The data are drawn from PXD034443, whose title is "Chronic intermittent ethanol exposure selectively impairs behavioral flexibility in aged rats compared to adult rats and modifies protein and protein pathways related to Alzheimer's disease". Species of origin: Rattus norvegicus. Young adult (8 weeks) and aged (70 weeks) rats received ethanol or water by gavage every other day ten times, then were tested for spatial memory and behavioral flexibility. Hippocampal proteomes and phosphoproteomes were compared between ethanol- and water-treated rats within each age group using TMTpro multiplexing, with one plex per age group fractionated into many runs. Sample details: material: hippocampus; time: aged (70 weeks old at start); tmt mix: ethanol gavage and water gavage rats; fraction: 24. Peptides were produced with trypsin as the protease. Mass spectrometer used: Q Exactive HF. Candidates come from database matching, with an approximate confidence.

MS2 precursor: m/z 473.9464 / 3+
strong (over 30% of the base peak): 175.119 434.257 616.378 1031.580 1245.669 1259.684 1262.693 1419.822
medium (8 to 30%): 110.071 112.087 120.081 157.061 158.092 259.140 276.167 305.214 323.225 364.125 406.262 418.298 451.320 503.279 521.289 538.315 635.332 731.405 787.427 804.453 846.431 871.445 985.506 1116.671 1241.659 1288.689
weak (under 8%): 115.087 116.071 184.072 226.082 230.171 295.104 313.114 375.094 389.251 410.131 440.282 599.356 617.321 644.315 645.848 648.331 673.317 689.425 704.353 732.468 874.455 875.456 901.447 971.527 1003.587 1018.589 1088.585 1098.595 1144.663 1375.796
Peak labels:
parent: 1419.822
y1: 175.119
y5: 616.378
b6: 1031.580
b4: 804.453
whole tag: 305.214
y7: 846.431
b4-NH3: 787.427
y6: 731.405
y8-NH3: 985.506
y2-NH3: 259.140
y1-NH3: 158.092
b1: 418.298
a7: 1116.671
y2: 276.167
immonium R-NH3: 112.087
a6: 1003.587
y3: 389.251
b7: 1144.663
b3: 689.425
y5-NH3: 599.356
Top hit: (tmtpro)-LRDDLNITR (very high, 99%)
Theoretical neutral mass: 1418.8166 Da
Matched intensity: 42%
Taxon: Rattus norvegicus
Measured neutral mass: 1418.817 Da
Stretches of unproven order: L5-N6